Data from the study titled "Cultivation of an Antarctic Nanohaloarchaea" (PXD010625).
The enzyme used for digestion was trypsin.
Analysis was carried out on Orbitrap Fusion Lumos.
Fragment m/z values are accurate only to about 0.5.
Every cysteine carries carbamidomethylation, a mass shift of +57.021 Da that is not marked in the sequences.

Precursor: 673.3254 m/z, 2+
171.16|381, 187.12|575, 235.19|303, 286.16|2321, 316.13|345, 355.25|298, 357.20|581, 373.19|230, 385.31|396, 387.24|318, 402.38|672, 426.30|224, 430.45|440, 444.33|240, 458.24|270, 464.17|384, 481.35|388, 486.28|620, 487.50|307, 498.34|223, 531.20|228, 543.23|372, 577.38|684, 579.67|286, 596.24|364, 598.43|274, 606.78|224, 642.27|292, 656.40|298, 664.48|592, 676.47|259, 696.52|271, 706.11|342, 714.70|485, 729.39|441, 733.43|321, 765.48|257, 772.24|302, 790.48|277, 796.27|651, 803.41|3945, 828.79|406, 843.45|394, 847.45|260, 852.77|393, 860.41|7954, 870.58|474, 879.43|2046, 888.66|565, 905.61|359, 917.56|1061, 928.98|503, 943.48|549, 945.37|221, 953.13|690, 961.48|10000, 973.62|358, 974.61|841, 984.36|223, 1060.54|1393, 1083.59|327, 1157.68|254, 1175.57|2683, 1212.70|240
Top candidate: GIDVTGPELCER
P(correct): 99%
Could also be: nothing close
Chemical formula: C55H92N16O21S
Monoisotopic mass: 1344.6344 Da
Neutral mass: 1344.636 Da
Order not shown by the fragments: G1-I2, P7-E8, C10-R12
Peak annotations: [(171.16, "b2"), (286.16, "b3"), (357.20, "a4"), (385.31, "b4"), (458.24, "a5"), (464.17, "y3"), (481.35, "y8^2"), (486.28, "b5"), (543.23, "b6"), (577.38, "y4"), (803.41, "y6"), (843.45, "y7-NH3"), (860.41, "y7"), (943.48, "y8-H2O"), (961.48, "y8"), (1060.54, "y9"), (1175.57, "y10")]